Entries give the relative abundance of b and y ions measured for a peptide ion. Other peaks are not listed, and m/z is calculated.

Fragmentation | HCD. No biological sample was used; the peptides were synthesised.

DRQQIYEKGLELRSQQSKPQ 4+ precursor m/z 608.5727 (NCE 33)
147.076,53 y1
244.129,100 y2
264.630,6 b4++
272.135,3 b2
321.172,3 b5++
372.224,3 y3
400.194,4 b3
402.704,2 b6++
454.233,1 b11+++
459.256,2 y4
467.225,1 b7++
479.757,2 y8++
500.283,12 y13+++
528.253,31 b4
536.299,9 y9++
543.297,2 y14+++
543.962,2 b13+++
559.783,4 b9++
587.315,5 y5
597.651,4 y15+++
600.820,10 y10++
615.659,2 b15+++
616.325,4 b10++
641.337,32 b5
657.362,6 y11++
658.345,6 b16+++
680.846,3 b11++
685.873,41 y12++
687.355,6 b17+++
715.373,3 y6
730.054,6 b18+++
749.920,15 y13++
802.405,2 y7
804.400,12 b6
814.442,10 y14++
815.439,2 b13++
895.973,4 y15++
922.984,1 b15++
933.442,16 b7
958.506,2 y8
987.014,2 b16++
1016.545,2 y17++

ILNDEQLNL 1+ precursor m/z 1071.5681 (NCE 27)
227.175,12 b2
246.145,6 y2
341.218,12 b3
359.229,3 y3
456.245,23 b4
487.287,14 y4
585.288,29 b5
616.330,3 y5
713.346,100 b6
826.430,48 b7
845.400,3 y7
940.473,18 b8
958.484,2 y8

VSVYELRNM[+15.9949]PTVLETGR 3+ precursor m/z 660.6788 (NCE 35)
175.119,74 y1
187.108,100 b2
232.140,7 y2
286.176,9 b3
333.188,49 y3
462.231,32 y4
575.315,60 y5
645.335,18 y11++
674.383,50 y6
701.877,40 y12++
766.398,51 y13++
775.431,21 y7
847.930,93 y14++
872.484,57 y8
897.464,44 y15++
940.980,45 y16++

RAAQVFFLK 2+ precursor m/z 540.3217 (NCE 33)
147.113,52 y1
214.124,3 b4++
228.146,1 b2
260.197,35 y2
263.658,9 b5++
299.183,2 b3
337.193,10 b6++
407.265,14 y3
410.727,3 b7++
427.241,20 b4
467.269,1 b8++
526.310,70 b5
554.334,5 y4
653.402,1 y5
673.378,100 b6
820.446,100 b7
923.535,2 y8
933.531,32 b8

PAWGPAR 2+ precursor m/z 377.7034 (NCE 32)
169.097,30 b2
175.119,18 y1
246.156,1 y2
293.658,1 y5++
343.209,12 y3
355.176,1 b3
400.230,55 y4
412.198,4 b4
509.251,1 b5
586.310,100 y5
657.347,83 y6

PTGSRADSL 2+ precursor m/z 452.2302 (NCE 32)
132.102,3 y1
199.108,7 b2
219.134,2 y2
343.161,4 b4
343.167,4 b7++
386.683,3 b8++
499.262,1 b5
561.299,1 y5
648.331,2 y6
685.326,4 b7
705.353,60 y7
772.358,5 b8
806.400,100 y8

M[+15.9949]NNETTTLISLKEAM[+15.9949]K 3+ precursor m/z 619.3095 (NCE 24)
147.113,42 y1
262.086,39 b2
365.185,10 y3
376.129,13 b3
411.723,25 y7++
468.265,25 y8++
494.228,8 y4
505.171,14 b4
524.807,12 y9++
575.331,29 y10++
622.323,16 y5
625.855,58 y11++
676.379,92 y12++
735.407,22 y6
740.900,64 y13++
746.372,10 b13++
797.921,100 y14++
822.439,41 y7
854.943,36 y15++
921.398,9 b8
935.523,16 y8

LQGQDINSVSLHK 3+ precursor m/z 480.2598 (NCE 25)
147.113,4 y1
242.150,29 b2
242.648,2 y4++
284.172,9 y2
292.182,2 y5++
299.171,1 b3
335.698,4 y6++
392.719,7 y7++
397.256,3 y3
427.230,3 b4
449.261,5 y8++
484.288,28 y4
506.775,8 y9++
542.257,23 b5
570.804,2 y10++
583.356,12 y5
599.315,100 y11++
646.833,3 b12++
655.341,23 b6
663.344,17 y12++
670.388,23 y6
769.384,3 b7
784.431,34 y7
856.416,3 b8
897.515,6 y8
1012.542,12 y9

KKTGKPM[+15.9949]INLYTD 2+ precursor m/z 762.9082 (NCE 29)
134.045,3 y1
235.092,53 y2
257.197,26 b2
358.245,10 b3
398.156,18 y3
415.266,11 b4
450.770,4 b8++
507.792,15 b9++
511.240,2 y4
543.361,49 b5
564.334,61 b10++
625.283,3 y5
640.414,3 b6
645.866,100 b11++
698.861,10 y12++
787.449,5 b7
900.534,9 b8
982.455,20 y8
1014.576,12 b9
1127.661,16 b10
1167.571,5 y10
1268.619,16 y11
1290.724,10 b11